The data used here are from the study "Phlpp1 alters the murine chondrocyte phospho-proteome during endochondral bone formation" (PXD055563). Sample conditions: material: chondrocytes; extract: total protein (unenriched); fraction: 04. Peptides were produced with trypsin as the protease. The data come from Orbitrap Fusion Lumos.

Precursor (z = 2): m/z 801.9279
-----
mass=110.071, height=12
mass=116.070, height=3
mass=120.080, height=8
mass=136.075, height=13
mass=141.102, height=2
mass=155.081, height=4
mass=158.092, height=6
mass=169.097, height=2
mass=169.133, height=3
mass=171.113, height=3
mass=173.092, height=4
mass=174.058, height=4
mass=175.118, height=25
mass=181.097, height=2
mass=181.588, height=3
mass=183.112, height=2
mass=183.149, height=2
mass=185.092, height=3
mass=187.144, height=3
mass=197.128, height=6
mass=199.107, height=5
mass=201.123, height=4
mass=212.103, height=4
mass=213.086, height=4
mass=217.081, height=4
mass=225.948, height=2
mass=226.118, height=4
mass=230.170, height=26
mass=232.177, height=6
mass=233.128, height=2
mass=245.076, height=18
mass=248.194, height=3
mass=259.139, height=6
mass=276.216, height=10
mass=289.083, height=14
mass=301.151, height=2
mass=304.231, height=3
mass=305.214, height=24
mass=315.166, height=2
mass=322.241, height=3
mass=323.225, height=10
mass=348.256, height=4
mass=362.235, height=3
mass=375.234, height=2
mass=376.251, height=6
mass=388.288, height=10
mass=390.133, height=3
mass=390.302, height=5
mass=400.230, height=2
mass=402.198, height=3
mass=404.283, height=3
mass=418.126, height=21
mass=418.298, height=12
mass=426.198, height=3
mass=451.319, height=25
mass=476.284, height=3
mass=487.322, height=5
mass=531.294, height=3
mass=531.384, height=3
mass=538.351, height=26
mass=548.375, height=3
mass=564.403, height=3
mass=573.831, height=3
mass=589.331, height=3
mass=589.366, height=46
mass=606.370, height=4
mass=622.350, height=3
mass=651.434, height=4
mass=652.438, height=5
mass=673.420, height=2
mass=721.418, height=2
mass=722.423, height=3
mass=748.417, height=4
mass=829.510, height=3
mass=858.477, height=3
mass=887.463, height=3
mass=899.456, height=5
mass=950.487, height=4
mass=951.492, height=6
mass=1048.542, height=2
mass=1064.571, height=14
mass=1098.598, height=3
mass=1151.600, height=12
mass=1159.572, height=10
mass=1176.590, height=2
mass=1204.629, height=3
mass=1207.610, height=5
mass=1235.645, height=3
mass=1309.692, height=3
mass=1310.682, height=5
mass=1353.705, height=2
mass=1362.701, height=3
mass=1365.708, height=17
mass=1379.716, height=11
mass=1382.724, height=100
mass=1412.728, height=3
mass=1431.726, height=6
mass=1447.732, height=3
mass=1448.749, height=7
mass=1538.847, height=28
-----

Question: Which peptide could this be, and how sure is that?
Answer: {"[TMTpro]-M[Oxidation]SFVNDLTVTR": "99%"}

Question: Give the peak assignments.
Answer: y1 at 175.118; y3 at 375.234; y4 at 476.284; y5 at 589.366; y9 at 1064.571; y10 at 1151.600; b5 at 899.456; y1-NH3 at 158.092; y2-NH3 at 259.139; b3-CH4SO at 622.350; b4-CH4SO at 721.418; b6-CH4SO at 950.487; immonium F at 120.080; whole tag at 305.214